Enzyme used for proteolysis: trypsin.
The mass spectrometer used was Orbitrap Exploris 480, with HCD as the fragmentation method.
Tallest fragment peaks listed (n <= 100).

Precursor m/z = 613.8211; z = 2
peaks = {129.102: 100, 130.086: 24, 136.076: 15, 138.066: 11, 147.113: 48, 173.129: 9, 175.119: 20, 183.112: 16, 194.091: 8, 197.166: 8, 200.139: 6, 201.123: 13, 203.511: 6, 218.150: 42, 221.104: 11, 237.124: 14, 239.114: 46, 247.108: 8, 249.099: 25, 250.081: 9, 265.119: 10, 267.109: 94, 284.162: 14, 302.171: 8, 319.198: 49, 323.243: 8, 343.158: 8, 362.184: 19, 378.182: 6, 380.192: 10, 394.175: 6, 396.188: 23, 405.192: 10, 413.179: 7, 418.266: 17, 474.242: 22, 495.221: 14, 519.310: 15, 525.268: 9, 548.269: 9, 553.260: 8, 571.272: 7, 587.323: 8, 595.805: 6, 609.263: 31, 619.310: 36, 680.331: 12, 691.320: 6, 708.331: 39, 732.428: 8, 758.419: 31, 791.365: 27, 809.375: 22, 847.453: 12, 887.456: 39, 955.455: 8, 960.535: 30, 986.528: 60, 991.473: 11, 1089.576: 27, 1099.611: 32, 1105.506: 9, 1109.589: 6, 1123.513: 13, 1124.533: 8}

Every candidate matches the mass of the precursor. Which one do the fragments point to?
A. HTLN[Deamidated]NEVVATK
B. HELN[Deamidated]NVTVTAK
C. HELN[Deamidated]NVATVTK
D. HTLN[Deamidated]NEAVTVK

Option B. b and y ions matched in the spectrum: 7 for A, 16 for B, 11 for C and 3 for D.

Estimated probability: 0.98
Annotated peaks:
- 129.10: y1-H2O
- 130.09: y1-NH3
- 147.11: y1
- 200.14: y2-H2O
- 201.12: y2-NH3
- 218.15: y2
- 239.11: a2
- 249.10: b2-H2O
- 267.11: b2
- 302.17: y3-NH3
- 319.20: y3
- 343.16: internal-LN[Deamidated]N
- 362.18: b3-H2O
- 380.19: b3
- 396.19: b7-H2O 2+
- 405.19: b7 2+
- 418.27: y4
- 495.22: b4
- 519.31: y5
- 609.26: b5
- 680.33: a6
- 708.33: b6
- 732.43: y7
- 791.37: b7-H2O
- 809.38: b7
- 847.45: y8
- 960.54: y9
- 1089.58: y10